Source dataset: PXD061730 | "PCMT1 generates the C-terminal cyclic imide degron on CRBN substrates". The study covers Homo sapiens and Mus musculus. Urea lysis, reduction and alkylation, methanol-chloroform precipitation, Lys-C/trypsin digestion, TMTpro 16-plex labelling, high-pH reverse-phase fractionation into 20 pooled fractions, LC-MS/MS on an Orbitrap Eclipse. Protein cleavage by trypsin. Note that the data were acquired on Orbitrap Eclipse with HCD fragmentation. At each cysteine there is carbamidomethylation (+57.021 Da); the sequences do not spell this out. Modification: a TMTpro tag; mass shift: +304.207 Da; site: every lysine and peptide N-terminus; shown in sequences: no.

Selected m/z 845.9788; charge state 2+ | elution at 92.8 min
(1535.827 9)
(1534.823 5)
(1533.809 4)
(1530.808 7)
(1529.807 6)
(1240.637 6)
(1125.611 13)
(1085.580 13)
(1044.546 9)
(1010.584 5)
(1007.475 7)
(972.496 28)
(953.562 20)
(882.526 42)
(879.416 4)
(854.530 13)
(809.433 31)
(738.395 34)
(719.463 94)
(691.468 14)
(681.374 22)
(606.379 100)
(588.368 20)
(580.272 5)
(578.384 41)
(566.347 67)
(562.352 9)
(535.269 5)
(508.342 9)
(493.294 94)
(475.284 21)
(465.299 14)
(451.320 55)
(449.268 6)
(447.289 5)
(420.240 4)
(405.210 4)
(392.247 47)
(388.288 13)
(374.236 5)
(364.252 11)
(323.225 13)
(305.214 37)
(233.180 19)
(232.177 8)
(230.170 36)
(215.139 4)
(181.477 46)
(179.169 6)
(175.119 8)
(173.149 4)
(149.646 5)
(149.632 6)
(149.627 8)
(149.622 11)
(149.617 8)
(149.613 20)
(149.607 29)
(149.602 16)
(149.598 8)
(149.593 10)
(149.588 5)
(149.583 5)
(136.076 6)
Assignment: STILYAGN[Deamidated]DK
Probability correct: 0.99
Mods: deamidation on N8 | Molecular formula: C63[13C]14H125N13[15N]4O24 | Backbone bonds with an ion: 9 of 9 | Observed mass: 1689.943 Da | Order taken from the database: none
Annotation: 606.379 [b3]; 493.294 [b2]; 719.463 [b4]; 566.347 [y2]; 451.320 [y1]; 392.247 [b1]; 882.526 [b5]; 578.384 [a3]; 305.214 [cleaved tag]; 738.395 [y4]; 809.433 [y5]; 972.496 [y6]; 681.374 [y3]; 475.284 [b2-H2O]; 588.368 [b3-H2O]; 953.562 [b6]; 691.468 [a4]; 465.299 [a2]; 1085.580 [y7]; 1125.611 [b8]; 854.530 [a5]; 364.252 [a1]; 1240.637 [b9]; 136.076 [imm. Y]; 1010.584 [b7]; 405.210 [int LYAG]; 215.139 [int TI]